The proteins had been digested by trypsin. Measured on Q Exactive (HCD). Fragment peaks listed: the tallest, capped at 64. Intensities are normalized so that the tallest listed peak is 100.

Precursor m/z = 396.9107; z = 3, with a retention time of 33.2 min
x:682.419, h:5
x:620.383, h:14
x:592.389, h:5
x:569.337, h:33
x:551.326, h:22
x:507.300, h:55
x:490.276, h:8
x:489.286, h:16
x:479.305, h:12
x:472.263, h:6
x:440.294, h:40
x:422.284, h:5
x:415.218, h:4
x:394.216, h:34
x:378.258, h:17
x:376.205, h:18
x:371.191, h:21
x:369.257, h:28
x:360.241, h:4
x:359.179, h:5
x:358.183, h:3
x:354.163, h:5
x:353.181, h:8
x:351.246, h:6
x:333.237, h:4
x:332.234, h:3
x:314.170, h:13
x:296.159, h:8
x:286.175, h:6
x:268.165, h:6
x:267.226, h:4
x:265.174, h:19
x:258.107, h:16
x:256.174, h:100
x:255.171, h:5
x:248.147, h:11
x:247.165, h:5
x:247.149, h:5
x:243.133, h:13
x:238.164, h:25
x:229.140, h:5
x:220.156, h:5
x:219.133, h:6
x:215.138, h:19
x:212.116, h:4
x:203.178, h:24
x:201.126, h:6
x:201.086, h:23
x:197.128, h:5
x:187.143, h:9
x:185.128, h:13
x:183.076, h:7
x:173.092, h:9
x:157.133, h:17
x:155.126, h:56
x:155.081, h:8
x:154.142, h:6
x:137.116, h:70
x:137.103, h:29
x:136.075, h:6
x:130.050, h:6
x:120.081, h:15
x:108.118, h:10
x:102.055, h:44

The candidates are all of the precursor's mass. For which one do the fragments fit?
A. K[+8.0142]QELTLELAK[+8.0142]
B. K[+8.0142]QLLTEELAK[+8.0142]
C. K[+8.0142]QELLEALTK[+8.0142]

K[+8.0142]QELLEALTK[+8.0142], candidate C. Count the b and y ions that match: 5 for A, 4 for B and 10 for C.

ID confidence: 99%
Annotation: {"y2": 256.174, "y1-H2O": 137.116, "y1": 155.126, "b4": 507.300, "E immonium": 102.055, "y4": 440.294, "b3": 394.216, "y5": 569.337, "y3": 369.257, "y2-H2O": 238.164, "int. EA": 201.086, "y5-H2O": 551.326, "int. QEL": 371.191, "int. LT": 215.138, "b2": 265.174, "b3-H2O": 376.205, "int. AL-CO": 157.133, "int. QE": 258.107, "b4-H2O": 489.286, "b5": 620.383, "int. AL": 185.128, "int. EL": 243.133, "int. LEA": 314.170, "a4": 479.305, "b2-NH3": 248.147, "int. EA-CO": 173.092, "int. LT-CO": 187.143, "int. LEA-H2O": 296.159, "b4-NH3": 490.276, "int. QEL-H2O": 353.181, "int. EA-H2O": 183.076, "y3-H2O": 351.246, "int. ALT": 286.175, "int. ALT-H2O": 268.165, "a5": 592.389, "y6": 682.419, "b2-H2O": 247.165, "int. LT-H2O": 197.128, "y4-H2O": 422.284, "int. EALT": 415.218}